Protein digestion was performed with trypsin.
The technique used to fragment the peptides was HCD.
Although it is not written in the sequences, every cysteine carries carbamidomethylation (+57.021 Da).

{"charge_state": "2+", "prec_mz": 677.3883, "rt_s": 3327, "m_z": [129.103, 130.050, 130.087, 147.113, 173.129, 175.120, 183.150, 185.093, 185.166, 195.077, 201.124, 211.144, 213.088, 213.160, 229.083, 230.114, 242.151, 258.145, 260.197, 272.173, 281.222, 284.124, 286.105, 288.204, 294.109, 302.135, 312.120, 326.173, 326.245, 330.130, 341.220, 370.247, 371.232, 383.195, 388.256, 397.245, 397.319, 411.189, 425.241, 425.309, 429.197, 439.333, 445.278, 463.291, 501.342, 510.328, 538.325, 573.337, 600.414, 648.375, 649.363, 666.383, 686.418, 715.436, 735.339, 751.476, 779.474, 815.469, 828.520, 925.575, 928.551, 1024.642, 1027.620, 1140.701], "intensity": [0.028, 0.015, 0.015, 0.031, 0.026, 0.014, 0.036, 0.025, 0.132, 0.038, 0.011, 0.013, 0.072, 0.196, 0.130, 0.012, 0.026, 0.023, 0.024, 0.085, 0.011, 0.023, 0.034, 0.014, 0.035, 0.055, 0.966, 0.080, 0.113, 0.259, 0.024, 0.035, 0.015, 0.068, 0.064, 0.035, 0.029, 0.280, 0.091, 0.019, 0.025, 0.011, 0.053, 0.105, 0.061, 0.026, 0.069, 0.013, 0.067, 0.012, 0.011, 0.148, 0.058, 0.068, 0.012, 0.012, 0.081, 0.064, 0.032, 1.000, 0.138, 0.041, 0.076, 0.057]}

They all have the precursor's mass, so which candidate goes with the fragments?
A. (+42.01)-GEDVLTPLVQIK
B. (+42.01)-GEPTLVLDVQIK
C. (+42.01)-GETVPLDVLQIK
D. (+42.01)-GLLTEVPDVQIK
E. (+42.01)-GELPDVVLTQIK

Best fit: C

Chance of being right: 99%
Peaks accounted for: 129.103: y1-H2O | 130.087: y1-NH3 | 147.113: y1 | 173.129: int(TV-CO) | 183.150: int(PL-CO) | 185.166: int(VL-CO) | 201.124: int(TV) | 211.144: int(PL) | 213.160: int(VL) | 229.083: b2 | 242.151: int(LQ) | 260.197: y2 | 302.135: a3 | 312.120: b3-H2O | 326.173: int(PLD) | 330.130: b3 | 341.220: int(VLQ) | 370.247: y3-H2O | 371.232: y3-NH3 | 388.256: y3 | 411.189: b4-H2O | 425.241: int(VPLD) | 429.197: b4 | 463.291: y8^2+ | 501.342: y4 | 538.325: int(PLDVL) | 600.414: y5 | 666.383: int(PLDVLQ) | 715.436: y6 | 828.520: y7 | 925.575: y8 | 1024.642: y9